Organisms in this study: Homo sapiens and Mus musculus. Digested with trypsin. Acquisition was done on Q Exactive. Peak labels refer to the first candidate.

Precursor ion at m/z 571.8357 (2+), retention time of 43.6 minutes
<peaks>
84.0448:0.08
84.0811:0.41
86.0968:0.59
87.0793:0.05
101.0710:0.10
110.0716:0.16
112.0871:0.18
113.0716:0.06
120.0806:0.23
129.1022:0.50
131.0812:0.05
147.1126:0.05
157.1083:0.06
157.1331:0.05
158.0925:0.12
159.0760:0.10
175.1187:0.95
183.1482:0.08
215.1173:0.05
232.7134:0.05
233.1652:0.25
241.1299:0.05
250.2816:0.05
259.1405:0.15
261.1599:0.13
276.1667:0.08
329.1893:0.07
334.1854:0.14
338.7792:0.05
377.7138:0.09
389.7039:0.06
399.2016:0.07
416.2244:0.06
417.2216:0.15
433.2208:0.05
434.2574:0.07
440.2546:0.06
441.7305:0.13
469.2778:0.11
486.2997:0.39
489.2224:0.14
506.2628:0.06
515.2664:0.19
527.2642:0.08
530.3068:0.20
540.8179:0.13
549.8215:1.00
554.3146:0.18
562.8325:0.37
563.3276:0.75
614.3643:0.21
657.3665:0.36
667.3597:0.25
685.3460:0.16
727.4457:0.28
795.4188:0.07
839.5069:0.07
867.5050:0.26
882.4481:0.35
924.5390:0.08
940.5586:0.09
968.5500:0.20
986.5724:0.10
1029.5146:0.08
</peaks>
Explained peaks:
175.1187: y1
276.1667: y2
486.2997: y4
614.3643: y5
727.4457: y6
159.0760: b2
416.2244: b4
657.3665: b6
329.1893: b6++
377.7138: b7++
867.5050: b8
434.2574: b8++
968.5500: b9
157.1083: y1-H2O
158.0925: y1-NH3
259.1405: y2-NH3
469.2778: y4-NH3
399.2016: b4-NH3
131.0812: a2
839.5069: a8
940.5586: a9
562.8325: precursor-H2O++
563.3276: precursor-NH3++
84.0448: immonium Q-NH3
86.0968: immonium L/I
101.0710: immonium Q
112.0871: immonium R-NH3
Ranking:
* TGTRLQPLTR - 99%
Theoretical neutral mass: 1141.6568 Da; Precursor mass error: +0.1 ppm; Matched intensity: 50%; Cleavages seen: 7 of 9; Source protein: Endoribonuclease YbeY (YBEY, P58557); Species: Homo sapiens; Stretches of unproven order: T1-G2, T3-R4
Probable co-eluting peptide: IFSQHLQNR, charge 2, m/z 571.81; its peaks: b2 261.1599, y3 417.2216, y4 530.3068, y5 667.3597, y6 795.4188, y7 882.4481